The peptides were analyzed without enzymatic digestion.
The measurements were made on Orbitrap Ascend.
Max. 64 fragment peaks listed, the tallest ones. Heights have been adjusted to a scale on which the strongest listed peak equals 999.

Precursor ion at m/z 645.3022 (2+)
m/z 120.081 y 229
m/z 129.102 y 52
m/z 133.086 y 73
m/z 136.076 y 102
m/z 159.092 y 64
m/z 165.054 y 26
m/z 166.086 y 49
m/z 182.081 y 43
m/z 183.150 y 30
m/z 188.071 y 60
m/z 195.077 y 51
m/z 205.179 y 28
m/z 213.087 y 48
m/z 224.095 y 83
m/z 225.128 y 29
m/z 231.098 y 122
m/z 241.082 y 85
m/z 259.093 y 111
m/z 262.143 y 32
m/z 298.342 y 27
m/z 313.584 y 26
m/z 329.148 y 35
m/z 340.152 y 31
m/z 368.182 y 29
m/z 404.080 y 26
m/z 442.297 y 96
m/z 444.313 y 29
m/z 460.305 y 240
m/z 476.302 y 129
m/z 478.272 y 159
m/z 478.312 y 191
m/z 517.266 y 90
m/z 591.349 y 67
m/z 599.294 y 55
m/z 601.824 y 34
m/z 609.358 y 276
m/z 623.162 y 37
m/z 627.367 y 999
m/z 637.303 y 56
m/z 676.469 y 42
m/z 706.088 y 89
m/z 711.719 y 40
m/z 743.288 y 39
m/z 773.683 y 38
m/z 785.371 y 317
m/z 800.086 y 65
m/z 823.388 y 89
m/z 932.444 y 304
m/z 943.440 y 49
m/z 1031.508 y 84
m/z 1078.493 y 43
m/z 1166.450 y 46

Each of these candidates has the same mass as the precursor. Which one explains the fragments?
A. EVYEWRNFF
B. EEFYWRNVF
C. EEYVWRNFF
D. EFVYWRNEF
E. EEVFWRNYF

Answer: E (EEVFWRNYF).

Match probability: 99%
Fragment assignments: 166.086 [y1 +F]; 329.148 [y2 +Y]; 599.294 [y4 +RN]; 785.371 [y5 +W]; 932.444 [y6 +F]; 1031.508 [y7 +V]; 259.093 [b2 +EE]; 241.082 [b2-H2O]; 340.152 [b3-H2O]; 943.440 [b7-H2O]; 231.098 [a2]; 120.081 [F immonium]; 136.076 [Y immonium]; 159.092 [W immonium]